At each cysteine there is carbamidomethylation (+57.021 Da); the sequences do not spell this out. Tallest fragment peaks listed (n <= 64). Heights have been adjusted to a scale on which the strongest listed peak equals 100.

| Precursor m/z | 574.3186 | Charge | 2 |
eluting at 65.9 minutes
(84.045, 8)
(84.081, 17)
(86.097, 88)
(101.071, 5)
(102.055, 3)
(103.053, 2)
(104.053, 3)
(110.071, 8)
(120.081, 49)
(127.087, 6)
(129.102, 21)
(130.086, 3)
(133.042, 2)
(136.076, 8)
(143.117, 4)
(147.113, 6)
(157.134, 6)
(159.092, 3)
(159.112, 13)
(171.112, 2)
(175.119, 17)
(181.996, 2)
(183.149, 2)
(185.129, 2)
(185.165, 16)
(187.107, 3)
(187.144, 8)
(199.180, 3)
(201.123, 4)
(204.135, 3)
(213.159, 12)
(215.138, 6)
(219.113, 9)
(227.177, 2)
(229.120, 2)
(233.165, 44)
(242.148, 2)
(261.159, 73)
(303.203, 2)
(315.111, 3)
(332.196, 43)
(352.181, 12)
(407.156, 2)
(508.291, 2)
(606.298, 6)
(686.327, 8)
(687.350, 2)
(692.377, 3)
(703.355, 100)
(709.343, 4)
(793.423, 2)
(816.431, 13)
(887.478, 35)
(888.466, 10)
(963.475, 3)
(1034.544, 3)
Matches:
1. LFALPGCTIR [near certain]
Precursor mass error: +0.6 ppm
Bond coverage: 6 of 9
Precursor neutral mass: 1146.623 Da
Marked peaks:
(84.045, 8) [none]
(84.081, 17) [none]
(86.097, 88) [imm. L/I]
(101.071, 5) [none]
(102.055, 3) [none]
(103.053, 2) [none]
(104.053, 3) [none]
(110.071, 8) [none]
(120.081, 49) [imm. F]
(127.087, 6) [none]
(129.102, 21) [none]
(130.086, 3) [none]
(133.042, 2) [imm. C(cam)]
(136.076, 8) [none]
(143.117, 4) [none]
(147.113, 6) [none]
(157.134, 6) [int(AL-CO)]
(159.092, 3) [none]
(159.112, 13) [none]
(171.112, 2) [none]
(175.119, 17) [y(1)]
(181.996, 2) [none]
(183.149, 2) [none]
(185.129, 2) [int(AL)]
(185.165, 16) [none]
(187.107, 3) [none]
(187.144, 8) [int(TI-CO)]
(199.180, 3) [none]
(201.123, 4) [none]
(204.135, 3) [none]
(213.159, 12) [none]
(215.138, 6) [int(TI)]
(219.113, 9) [int(FA)]
(227.177, 2) [none]
(229.120, 2) [none]
(233.165, 44) [a(2)]
(242.148, 2) [none]
(261.159, 73) [b(2)]
(303.203, 2) [none]
(315.111, 3) [int(PGC)]
(332.196, 43) [b(3)]
(352.181, 12) [y(6)++]
(407.156, 2) [none]
(508.291, 2) [none]
(606.298, 6) [y(5)]
(686.327, 8) [y(6)-NH3]
(687.350, 2) [none]
(692.377, 3) [none]
(703.355, 100) [y(6)]
(709.343, 4) [none]
(793.423, 2) [none]
(816.431, 13) [y(7)]
(887.478, 35) [y(8)]
(888.466, 10) [none]
(963.475, 3) [none]
(1034.544, 3) [y(9)]

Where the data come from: The sample material stems from Dreissena polymorpha. The proteins underwent trypsin digestion. Instrument | Q Exactive HF.